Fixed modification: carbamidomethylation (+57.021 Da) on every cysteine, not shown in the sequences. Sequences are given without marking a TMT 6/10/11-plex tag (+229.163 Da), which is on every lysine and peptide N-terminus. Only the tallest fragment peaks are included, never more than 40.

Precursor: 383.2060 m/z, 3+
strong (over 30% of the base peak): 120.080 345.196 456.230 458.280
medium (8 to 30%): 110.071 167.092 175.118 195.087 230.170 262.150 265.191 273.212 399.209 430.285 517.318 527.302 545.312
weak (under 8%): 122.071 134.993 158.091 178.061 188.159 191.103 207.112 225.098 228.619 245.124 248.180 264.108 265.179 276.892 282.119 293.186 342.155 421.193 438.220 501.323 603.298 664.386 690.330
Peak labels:
175.118  y1
262.150  y2
399.209  y3
456.230  y4
228.619  y4 2+
603.298  y5
690.330  y6
345.196  b1
458.280  b2
545.312  b3
158.091  y1-NH3
245.124  y2-NH3
191.103  y3-H2O 2+
438.220  y4-H2O
527.302  b3-H2O
430.285  a2
517.318  a3
167.092  internal GH-CO
195.087  internal GH
225.098  internal HS
264.108  internal GHS-H2O
282.119  internal GHS
342.155  internal FGH
110.071  Imm-H
120.080  Imm-F
230.170  intact tag
Peptide: DLSFGHSR - 0.99
Modifications: only the fixed ones
Elemental formula: C47[13C]4H79N14[15N]O15
Error: -2.0 ppm
Matched intensity: 85%
Bond coverage: 7 of 7
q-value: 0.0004
Taxon: Mus musculus
Neutral mass: 1146.596 Da

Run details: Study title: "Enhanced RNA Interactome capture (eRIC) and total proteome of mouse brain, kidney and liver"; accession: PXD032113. Species: Mus musculus. The sample: strain: C57BL/6J; genotype: wild type. The proteins had been digested by trypsin. Instrument for these spectra: Orbitrap Fusion Lumos.